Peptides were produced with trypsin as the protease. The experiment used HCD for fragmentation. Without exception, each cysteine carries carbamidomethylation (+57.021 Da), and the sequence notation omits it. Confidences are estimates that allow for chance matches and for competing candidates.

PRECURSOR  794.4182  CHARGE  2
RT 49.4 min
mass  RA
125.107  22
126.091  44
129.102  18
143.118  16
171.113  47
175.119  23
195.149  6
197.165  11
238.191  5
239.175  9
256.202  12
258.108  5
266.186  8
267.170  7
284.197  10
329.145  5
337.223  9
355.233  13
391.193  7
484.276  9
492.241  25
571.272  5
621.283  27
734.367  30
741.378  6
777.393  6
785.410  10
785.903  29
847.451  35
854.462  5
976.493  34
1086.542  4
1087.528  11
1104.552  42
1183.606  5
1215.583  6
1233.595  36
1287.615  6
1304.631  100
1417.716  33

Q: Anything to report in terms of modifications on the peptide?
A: Yes, the peptide carries acetylation on the N-terminus.

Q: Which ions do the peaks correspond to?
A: 175.119 is y_1 | 391.193 is y_3 | 492.241 is y_4 | 621.283 is y_5 | 734.367 is y_6 | 847.451 is y_7 | 976.493 is y_8 | 1104.552 is y_9 | 1233.595 is y_10 | 1304.631 is y_11 | 1417.716 is y_12 | 171.113 is b_1 | 284.197 is b_2 | 355.233 is b_3 | 484.276 is b_4 | 741.378 is b_6 | 854.462 is b_7 | 1086.542 is y_9-H2O | 1087.528 is y_9-NH3 | 1215.583 is y_10-H2O | 1287.615 is y_11-NH3 | 266.186 is b_2-H2O | 267.170 is b_2-NH3 | 337.223 is b_3-H2O | 143.118 is a_1 | 256.202 is a_2 | 785.410 is precursor-H2O^2 | 785.903 is precursor-NH3^2 | 258.108 is int. EQ | 329.145 is int. AEQ

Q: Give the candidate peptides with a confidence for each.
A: (ac)-KLAEQELIETSER, probability 99%

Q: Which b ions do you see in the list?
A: b1, b2, b3, b4, b6 and b7.

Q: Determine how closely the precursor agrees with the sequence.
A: theoretical_mz=794.4149; error=+4.2 ppm.

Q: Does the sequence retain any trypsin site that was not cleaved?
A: 1 (after K1).